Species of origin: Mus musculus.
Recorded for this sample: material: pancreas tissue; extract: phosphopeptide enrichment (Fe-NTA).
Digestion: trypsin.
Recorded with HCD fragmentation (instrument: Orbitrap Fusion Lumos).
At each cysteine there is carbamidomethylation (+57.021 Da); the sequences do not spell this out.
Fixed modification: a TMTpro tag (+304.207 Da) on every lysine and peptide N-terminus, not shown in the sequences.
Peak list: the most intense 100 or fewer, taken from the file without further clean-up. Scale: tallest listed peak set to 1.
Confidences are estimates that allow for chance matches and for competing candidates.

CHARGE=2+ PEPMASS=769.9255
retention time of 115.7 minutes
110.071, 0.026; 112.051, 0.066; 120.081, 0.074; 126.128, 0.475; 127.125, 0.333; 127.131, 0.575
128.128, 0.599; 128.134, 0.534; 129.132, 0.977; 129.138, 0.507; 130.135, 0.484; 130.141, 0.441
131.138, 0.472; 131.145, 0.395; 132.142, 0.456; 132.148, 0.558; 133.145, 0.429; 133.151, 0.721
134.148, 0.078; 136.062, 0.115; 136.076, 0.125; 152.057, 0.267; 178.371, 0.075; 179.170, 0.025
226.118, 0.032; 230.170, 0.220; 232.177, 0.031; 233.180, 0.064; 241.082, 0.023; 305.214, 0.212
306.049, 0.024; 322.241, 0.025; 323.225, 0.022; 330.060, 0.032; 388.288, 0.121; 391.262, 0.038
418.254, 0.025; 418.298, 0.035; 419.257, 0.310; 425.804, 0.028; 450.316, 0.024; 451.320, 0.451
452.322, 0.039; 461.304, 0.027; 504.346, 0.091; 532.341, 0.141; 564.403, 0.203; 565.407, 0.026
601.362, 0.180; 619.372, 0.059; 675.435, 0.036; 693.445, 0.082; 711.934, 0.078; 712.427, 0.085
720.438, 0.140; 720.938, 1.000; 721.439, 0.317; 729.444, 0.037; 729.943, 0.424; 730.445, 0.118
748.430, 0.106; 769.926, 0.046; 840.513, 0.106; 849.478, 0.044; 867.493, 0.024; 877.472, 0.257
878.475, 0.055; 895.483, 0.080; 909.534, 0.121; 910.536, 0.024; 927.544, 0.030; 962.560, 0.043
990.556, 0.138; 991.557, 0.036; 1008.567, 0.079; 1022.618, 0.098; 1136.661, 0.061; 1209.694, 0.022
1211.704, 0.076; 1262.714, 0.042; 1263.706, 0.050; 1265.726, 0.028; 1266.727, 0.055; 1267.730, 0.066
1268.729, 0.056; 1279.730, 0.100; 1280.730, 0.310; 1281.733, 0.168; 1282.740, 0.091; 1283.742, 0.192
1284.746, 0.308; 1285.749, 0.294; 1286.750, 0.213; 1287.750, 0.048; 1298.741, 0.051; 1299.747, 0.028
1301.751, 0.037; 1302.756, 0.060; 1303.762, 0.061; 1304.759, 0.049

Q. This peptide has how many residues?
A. Its length is 7 residues.

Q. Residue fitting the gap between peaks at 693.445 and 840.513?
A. For a gap of 147.068, the match is phenylalanine (F), with residue mass 147.068.

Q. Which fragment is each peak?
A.
ion	m/z
prec-H3PO4++	720.94
tag reporter	129.13
tag reporter	133.15
tag reporter	128.13
tag reporter	127.13
tag reporter	132.15
tag reporter	128.13
tag reporter	129.14
tag reporter	130.14
tag reporter	126.13
tag reporter	131.14
tag reporter	132.14
y1+	451.32
tag reporter	130.14
tag reporter	133.15
tag reporter	131.15
tag reporter	127.13
prec-H3PO4++ iso1	721.44
b1+	419.26
b5-H3PO4+	877.47
intact tag	305.21
y2+	564.40
b3-H3PO4+	601.36
b2+	532.34
b6-H3PO4+	990.56
y5-H3PO4+	909.53
b4-H3PO4+	748.43
y4+	840.51
y6-H3PO4+	1022.62
a2+	504.35
y3+	693.45
tag reporter	134.15
immonium F	120.08
b5-H3PO4+ iso1	878.48
prec++	769.93
y1+ iso1	452.32
a1+	391.26
y3-H2O+	675.44
b6-H3PO4+ iso1	991.56
y2+ iso1	565.41
y5-H3PO4+ iso1	910.54

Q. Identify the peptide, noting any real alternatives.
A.
1) NLS[+79.9663]FEIK - 99%

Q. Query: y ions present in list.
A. y1, y2, y3 and y4.

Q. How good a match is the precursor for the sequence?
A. Computed m/z 769.9274, giving -2.5 ppm error.

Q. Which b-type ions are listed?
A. b1 and b2.